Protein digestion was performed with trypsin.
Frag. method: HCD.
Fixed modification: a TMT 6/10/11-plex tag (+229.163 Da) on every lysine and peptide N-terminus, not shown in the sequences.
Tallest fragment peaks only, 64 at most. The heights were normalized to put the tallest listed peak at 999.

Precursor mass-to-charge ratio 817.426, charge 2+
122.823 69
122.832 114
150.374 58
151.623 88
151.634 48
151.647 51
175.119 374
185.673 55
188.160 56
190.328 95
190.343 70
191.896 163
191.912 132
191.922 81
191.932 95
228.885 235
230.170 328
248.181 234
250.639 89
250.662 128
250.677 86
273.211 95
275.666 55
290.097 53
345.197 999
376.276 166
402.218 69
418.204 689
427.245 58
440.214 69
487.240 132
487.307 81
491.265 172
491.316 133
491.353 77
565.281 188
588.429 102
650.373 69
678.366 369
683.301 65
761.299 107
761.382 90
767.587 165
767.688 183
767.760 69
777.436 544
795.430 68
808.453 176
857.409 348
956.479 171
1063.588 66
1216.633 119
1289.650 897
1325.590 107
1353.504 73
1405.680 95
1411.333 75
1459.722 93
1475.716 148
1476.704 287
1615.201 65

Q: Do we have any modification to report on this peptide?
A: Yes, specifically deamidation on N1.

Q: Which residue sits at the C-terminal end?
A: Arginine (R).

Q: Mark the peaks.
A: 175.119 is y1; 418.204 is y4; 857.409 is y9; 956.479 is y10; 1289.650 is y13; 345.197 is b1; 402.218 is b2; 565.281 is b3; 678.366 is b4; 777.436 is b5; 1216.633 is b10; 1459.722 is b13; 650.373 is a4; 440.214 is PGLGD internal; 230.170 is intact tag

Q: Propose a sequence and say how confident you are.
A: N(+0.98)GYIVPGLGDAGDR (prob. 0.99)

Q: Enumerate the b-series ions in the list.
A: b1, b2, b3, b4, b5, b10 and b13.

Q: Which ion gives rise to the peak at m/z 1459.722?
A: The annotation at m/z 1459.722 is b13, which stands for the first 13 residues (NGYIVPGLGDAGD), charge 1+.

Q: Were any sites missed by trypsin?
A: None.